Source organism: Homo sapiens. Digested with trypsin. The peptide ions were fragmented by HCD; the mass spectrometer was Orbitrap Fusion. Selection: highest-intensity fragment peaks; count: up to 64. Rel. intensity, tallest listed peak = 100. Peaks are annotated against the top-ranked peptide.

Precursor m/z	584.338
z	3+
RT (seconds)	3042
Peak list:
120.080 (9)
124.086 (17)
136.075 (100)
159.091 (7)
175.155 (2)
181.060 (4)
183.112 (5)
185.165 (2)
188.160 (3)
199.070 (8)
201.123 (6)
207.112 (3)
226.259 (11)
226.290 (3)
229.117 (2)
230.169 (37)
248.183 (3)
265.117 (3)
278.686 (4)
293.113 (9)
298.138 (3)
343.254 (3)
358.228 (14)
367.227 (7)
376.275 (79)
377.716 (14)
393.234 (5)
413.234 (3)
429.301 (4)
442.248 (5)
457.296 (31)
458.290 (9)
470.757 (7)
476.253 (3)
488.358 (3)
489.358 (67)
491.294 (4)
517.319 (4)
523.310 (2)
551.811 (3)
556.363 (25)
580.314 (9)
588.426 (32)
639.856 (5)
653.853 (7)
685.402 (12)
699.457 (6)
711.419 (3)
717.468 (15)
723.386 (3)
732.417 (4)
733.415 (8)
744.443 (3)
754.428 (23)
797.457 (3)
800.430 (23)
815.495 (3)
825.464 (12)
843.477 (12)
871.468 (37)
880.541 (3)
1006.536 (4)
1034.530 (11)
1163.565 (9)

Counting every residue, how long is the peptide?
Number of residues: 11.

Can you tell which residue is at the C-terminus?
It is lysine (K).

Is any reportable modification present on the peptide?
Yes, the peptide carries a TMT 6/10/11-plex tag on the N-terminus, formylation on S5 and a TMT 6/10/11-plex tag on K11.

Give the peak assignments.
136.075: Imm-Y | 201.123: int(VE-28) | 229.117: int(VE) | 230.169: cleaved tag | 265.117: int(YE-28) | 293.113: int(YE) | 358.228: b1 | 376.275: y1 | 429.301: a2 | 457.296: b2 | 489.358: y2 | 556.363: b3 | 588.426: y3 | 685.402: b4 | 699.457: y4-18 | 717.468: y4 | 800.430: b5 | 843.477: a6 | 871.468: b6 | 1006.536: a7 | 1034.530: b7 | 1163.565: b8

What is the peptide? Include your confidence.
(tmt)-QVVES(fo)AYEVIK(tmt) [0.85]

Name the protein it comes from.
L-lactate dehydrogenase A chain (LDHA, P00338), residues 233 to 243.

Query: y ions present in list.
y1, y2, y3 and y4.